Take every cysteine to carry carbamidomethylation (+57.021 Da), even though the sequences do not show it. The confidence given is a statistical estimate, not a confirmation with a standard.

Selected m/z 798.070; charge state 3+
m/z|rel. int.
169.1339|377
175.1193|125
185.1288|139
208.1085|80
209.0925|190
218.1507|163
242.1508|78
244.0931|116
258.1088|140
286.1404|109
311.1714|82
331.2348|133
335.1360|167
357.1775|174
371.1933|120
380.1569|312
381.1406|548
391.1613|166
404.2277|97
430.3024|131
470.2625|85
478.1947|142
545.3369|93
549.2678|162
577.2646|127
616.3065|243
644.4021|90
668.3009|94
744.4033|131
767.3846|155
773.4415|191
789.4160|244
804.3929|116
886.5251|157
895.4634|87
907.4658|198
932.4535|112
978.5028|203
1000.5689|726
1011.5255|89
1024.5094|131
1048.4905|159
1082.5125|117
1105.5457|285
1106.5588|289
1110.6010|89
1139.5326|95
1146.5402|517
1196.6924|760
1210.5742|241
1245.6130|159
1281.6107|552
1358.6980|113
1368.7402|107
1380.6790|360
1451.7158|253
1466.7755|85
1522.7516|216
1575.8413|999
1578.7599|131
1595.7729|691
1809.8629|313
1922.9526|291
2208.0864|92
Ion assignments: 175.1193 y1+; 668.3009 y6+; 895.4634 y8+; 1024.5094 y9+; 1139.5326 y10+; 1210.5742 y11+; 1281.6107 y12+; 1380.6790 y13+; 1451.7158 y14+; 1522.7516 y15+; 1809.8629 y18+; 1922.9526 y19+; 2208.0864 y22+; 185.1288 b2+; 242.1508 b3+; 371.1933 b4+; 470.2625 b5+; 258.1088 internal AGE; 286.1404 internal GEV; 357.1775 internal AGEV
Interpretation: IAGEVLSEAAAVAADEKVDGTGYR (very strong, 99%)
Intensity explained: 27%; Bonds covered: 15 of 23; From protein: HIT-like protein (SRIMR7_27430, A0ABY3ZBR8); Stretches of unproven order: I1-A2, S7-A9, K17-V18, D19-Y23

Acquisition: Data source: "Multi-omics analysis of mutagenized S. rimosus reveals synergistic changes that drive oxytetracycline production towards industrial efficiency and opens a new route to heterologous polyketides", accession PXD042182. The sample was obtained from Streptomyces rimosus subsp. rimosus. Experimental condition: material: cells. Enzyme: trypsin. Recorded on Q Exactive HF. Fragment m/z values are singly charged equivalents where a charge could be assigned, and as recorded otherwise.